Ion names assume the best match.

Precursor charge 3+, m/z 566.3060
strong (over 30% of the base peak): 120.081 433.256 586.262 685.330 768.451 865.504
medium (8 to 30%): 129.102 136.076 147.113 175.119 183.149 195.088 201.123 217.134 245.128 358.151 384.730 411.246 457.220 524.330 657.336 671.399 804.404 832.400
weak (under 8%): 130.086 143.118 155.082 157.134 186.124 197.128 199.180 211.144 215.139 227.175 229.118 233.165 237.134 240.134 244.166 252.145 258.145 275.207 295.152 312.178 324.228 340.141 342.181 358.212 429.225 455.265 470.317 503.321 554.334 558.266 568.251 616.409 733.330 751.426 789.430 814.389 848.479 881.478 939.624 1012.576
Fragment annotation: 175.119 -> y1 +R; 312.178 -> y2 +H; 411.246 -> y3 +V; 524.330 -> y4 +L; 671.399 -> y5 +F; 768.451 -> y6 +P; 384.730 -> y6²⁺; 865.504 -> y7 +P; 433.256 -> y7²⁺; 1012.576 -> y8 +F; 195.088 -> b2 +HG; 358.151 -> b3 +Y; 457.220 -> b4 +V; 586.262 -> b5 +E; 685.330 -> b6 +V; 832.400 -> b7 +F; 295.152 -> y2-NH3; 751.426 -> y6-NH3; 848.479 -> y7-NH3; 340.141 -> b3-H2O; 568.251 -> b5-H2O; 814.389 -> b7-H2O; 429.225 -> a4; 558.266 -> a5; 657.336 -> a6; 804.404 -> a7; 201.123 -> int VE-CO; 217.134 -> int FP-CO; 229.118 -> int VE; 237.134 -> int VH; 245.128 -> int FP; 342.181 -> int FPP; 358.212 -> int PFL; 455.265 -> int PPFL; 554.334 -> int PPFLV; 120.081 -> imm. F; 136.076 -> imm. Y
Putative IDs:
  HGYVEVFPPFLVHR, probability 99%
Chemical formula: C83H117N21O18
Mass error: +4.5 ppm
Intensity explained: 84%
Source protein: Serine--tRNA ligase (serS, A3DI04)
Residues: 188-201
Taxon: Acetivibrio thermocellus
Stretches of unproven order: H1-G2

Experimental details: Experimental condition: organism: SEM1b microbial consortium (Ruminiclostridium thermocellum, Coprothermobacter proteolyticus, Methanothermobacter thermautotrophicus and others); material: cells from culture; medium: spruce cellulose medium; time: 23 h. Proteolytic enzyme: trypsin. Precursors were fragmented using HCD; instrument: Q Exactive.